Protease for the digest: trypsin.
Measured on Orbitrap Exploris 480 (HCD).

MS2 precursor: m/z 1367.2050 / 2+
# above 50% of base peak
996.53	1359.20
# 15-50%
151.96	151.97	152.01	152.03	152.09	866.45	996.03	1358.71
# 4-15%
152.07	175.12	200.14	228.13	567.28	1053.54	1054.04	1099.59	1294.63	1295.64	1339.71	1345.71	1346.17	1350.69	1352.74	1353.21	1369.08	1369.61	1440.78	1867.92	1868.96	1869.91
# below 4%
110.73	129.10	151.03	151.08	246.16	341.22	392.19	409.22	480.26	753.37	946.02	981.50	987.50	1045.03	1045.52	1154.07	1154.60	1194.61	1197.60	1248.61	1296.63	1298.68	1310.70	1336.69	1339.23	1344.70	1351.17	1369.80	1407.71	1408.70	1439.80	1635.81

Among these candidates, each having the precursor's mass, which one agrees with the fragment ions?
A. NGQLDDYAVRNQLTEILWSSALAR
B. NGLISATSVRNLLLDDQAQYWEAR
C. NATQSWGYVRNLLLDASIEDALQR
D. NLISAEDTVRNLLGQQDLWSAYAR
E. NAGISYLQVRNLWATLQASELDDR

D, i.e. NLISAEDTVRNLLGQQDLWSAYAR.

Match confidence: 99%
Explained peaks:
m/z 175.12: y1
m/z 246.16: y2
m/z 409.22: y3
m/z 480.26: y4
m/z 567.28: y5
m/z 753.37: y6
m/z 866.45: y7
m/z 1294.63: y11
m/z 1407.71: y12
m/z 996.03: y17^2
m/z 1053.54: y18^2
m/z 228.13: b2
m/z 341.22: b3
m/z 1099.59: b10
m/z 1439.80: b13
m/z 392.19: y3-NH3
m/z 987.50: y17-NH3^2
m/z 1045.03: y18-NH3^2
m/z 1154.07: b21-H2O^2
m/z 1154.60: b21-NH3^2
m/z 200.14: a2
m/z 1358.71: prec-NH3^2
m/z 1295.64: y11+i